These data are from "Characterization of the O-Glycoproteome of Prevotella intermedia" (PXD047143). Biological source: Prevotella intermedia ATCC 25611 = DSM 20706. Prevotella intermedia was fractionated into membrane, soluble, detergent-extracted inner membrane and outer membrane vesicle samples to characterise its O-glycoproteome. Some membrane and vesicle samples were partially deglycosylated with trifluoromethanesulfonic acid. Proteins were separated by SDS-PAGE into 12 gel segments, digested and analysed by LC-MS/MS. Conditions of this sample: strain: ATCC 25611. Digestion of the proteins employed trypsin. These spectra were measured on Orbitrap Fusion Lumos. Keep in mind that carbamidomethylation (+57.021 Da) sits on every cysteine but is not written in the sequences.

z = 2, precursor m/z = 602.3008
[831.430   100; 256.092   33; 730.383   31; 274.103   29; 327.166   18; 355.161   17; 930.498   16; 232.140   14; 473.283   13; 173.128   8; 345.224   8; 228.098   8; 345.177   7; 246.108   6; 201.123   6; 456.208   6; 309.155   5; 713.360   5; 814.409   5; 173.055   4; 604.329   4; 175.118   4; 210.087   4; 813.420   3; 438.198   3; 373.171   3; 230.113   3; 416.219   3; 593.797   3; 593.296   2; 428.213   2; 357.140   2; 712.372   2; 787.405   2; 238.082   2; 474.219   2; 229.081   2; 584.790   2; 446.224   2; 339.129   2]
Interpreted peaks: y1 = 175.118 | y2 = 232.140 | y3 = 345.224 | y4 = 473.283 | y6 = 730.383 | y7 = 831.430 | y7²⁺ = 416.219 | y8 = 930.498 | b2 = 173.055 | b3 = 274.103 | b4 = 373.171 | b5 = 474.219 | y6-H2O = 712.372 | y6-NH3 = 713.360 | y7-H2O = 813.420 | y7-NH3 = 814.409 | b3-H2O = 256.092 | b4-H2O = 355.161 | b5-H2O = 456.208 | a3 = 246.108 | a4 = 345.177 | a5 = 446.224 | precursor-H2O²⁺ = 593.296 | internal TV-CO = 173.128 | internal TV = 201.123 | internal TQ = 230.113 | internal EQLG = 428.213 | precursor-H2O²⁺+i = 593.797
Top candidate: N[Deamidated]GTVTQEQLGR [0.99]
Mods: deamidation on N1 | Molecular formula: C48H82N16O20 | Calculated monoisotopic mass: 1202.5891 Da | Matched intensity: 86% | Species: Prevotella intermedia | Neutral mass: 1202.587 Da | Order not fixed by the main ion series: N1-G2, Q6-E7